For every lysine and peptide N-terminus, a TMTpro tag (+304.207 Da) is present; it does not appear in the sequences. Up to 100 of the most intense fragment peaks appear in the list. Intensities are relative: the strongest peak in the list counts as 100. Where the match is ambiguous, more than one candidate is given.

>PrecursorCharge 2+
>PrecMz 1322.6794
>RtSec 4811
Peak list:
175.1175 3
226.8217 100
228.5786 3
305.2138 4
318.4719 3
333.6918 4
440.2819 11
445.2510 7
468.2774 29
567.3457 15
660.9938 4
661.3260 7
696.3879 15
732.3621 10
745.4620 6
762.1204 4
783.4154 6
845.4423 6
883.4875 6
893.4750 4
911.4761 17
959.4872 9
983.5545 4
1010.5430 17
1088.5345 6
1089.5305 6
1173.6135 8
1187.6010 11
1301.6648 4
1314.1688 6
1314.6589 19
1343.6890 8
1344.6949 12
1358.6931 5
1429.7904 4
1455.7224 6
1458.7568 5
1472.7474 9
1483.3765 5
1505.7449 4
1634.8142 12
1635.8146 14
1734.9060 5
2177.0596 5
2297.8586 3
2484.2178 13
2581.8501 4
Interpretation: YVESQVYQGVVENLASEQAAR
Conf.: 99%
Other candidates: n/a
Elemental formula: C109[13C]7H183N29[15N]2O39 | Calculated monoisotopic mass: 2643.3465 Da | Error: -0.9 ppm | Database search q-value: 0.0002 | Observed mass: 2643.344 Da | Stretches of unproven order: S16-E17, Q18-A20
Fragment matches:
ion	m/z
y1	175.1175
cleaved tag	305.2138
a1	440.2819
y4	445.2510
b1	468.2774
b2	567.3457
y6	661.3260
b3	696.3879
y7	732.3621
b4	783.4154
y8	845.4423
a5	883.4875
b5-H2O	893.4750
b5	911.4761
y9	959.4872
b6	1010.5430
y10	1088.5345
y10+i	1089.5305
b7	1173.6135
y11	1187.6010
b8	1301.6648
p-NH3²⁺	1314.1688
y13	1343.6890
y13+i	1344.6949
b9	1358.6931
y15	1634.8142
y15+i	1635.8146
y20	2177.0596

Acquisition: Protease used: trypsin. Acquisition was done on Orbitrap Fusion Lumos.